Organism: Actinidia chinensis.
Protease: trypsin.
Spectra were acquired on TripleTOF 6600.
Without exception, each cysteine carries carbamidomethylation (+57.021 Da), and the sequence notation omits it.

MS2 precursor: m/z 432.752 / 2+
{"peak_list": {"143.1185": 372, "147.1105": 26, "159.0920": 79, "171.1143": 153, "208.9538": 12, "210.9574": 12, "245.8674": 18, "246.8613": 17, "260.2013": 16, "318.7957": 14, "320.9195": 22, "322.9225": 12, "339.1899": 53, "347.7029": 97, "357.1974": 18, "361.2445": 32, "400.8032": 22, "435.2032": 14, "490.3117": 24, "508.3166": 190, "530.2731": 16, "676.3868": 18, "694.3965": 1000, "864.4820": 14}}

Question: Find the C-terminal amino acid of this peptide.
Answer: Lysine (K).

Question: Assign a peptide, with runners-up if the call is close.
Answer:
* GLWFTLK 99%

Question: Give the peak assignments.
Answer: 147.11: y1, 260.20: y2, 361.24: y3, 508.32: y4, 694.40: y5, 347.70: y5 2+, 171.11: b2, 357.20: b3, 490.31: y4-H2O, 676.39: y5-H2O, 339.19: y5-NH3 2+, 143.12: a2, 435.20: internal WFT, 159.09: imm(W)

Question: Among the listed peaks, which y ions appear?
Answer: y1, y2, y3, y4 and y5.

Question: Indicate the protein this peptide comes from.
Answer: Rho GDP-dissociation inhibitor like (CEY00_Acc20526, A0A2R6Q9V5), residues 153 to 159; number of other genes with the same peptide: 3.